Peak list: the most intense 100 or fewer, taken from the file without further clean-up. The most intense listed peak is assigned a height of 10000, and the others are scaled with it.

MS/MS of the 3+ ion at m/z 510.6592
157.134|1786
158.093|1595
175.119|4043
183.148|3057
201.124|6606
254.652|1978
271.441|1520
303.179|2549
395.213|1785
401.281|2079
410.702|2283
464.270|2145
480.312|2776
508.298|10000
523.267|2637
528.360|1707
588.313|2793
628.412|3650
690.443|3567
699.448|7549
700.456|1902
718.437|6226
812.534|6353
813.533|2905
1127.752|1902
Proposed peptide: RHTLPILANLLIR (99%)
PTMs: none
Elemental formula: C70H124N22O16
Share of listed intensity explained: 66%
Bond coverage: 8 of 12
Protein: Beta sliding clamp (dnaN, Q1LSI8)
Protein's organism: Cupriavidus metallidurans
Observed mass: 1528.956 Da
Order not fixed by the main ion series: R1-T3, N9-L10
Peaks accounted for: y1-NH3 (158.09); y1 (175.12); b4++ (254.65); b5++ (303.18); b3 (395.21); y3 (401.28); b4 (508.30); y5 (628.41); a6 (690.44); y6 (699.45); y6 M+1 (700.46); b6 (718.44); y7 (812.53); y7 M+1 (813.53)

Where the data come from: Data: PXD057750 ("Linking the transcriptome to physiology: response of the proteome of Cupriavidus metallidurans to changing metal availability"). Sample origin: Cupriavidus metallidurans CH34. Proteolysis: trypsin. Fragmentation: HCD; instrument: Orbitrap Exploris 480.